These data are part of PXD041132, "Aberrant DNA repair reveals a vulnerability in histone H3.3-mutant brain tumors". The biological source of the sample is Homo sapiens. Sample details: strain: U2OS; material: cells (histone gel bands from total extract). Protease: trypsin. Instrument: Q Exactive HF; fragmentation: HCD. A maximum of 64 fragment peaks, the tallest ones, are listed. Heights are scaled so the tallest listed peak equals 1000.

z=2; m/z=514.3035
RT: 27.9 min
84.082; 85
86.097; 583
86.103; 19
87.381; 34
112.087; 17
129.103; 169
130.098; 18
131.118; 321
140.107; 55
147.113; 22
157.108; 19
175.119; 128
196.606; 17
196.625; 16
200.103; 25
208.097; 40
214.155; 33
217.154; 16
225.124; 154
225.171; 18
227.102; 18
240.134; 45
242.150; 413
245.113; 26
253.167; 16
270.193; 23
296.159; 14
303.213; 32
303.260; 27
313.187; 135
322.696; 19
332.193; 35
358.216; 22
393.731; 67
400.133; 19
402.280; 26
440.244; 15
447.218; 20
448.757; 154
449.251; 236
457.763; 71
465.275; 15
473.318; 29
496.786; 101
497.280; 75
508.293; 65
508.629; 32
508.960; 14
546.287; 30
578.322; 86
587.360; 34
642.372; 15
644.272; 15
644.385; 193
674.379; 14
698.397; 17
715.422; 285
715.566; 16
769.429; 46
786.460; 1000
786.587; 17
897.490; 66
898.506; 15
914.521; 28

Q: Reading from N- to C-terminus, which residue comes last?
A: Arginine (R)

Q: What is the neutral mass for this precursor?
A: Mass (neutral) 1026.592 Da, computed as (m/z − 1.00728) × 2.

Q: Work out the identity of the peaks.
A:
mz,ion
84.082,imm K-NH3
86.097,imm L/I
112.087,imm R-NH3
157.108,y1-H2O
175.119,y1
200.103,internal-QA
214.155,a2
225.124,b2-NH3
242.150,b2
296.159,b3-NH3
303.213,y2
313.187,b3
322.696,y6²⁺
358.216,y7²⁺
393.731,y8²⁺
402.280,y3
449.251,y9-NH3²⁺
457.763,y9²⁺
473.318,y4
587.360,y5
644.385,y6
698.397,y7-NH3
715.422,y7
769.429,y8-NH3
786.460,y8
897.490,y9-NH3
914.521,y9

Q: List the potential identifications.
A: LQAAGNAVKR - firm, 99%

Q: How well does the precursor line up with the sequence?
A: Theoretical m/z = 514.3040, thus error = -1.0 ppm.

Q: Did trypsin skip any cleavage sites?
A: 1, C-terminal to K9.

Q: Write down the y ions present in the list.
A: y1, y2, y3, y4, y5, y6, y7, y8 and y9.

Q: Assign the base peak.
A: The ion y8 gives the peak at m/z 786.460; it corresponds to the last 8 residues (AAGNAVKR), charge 1+.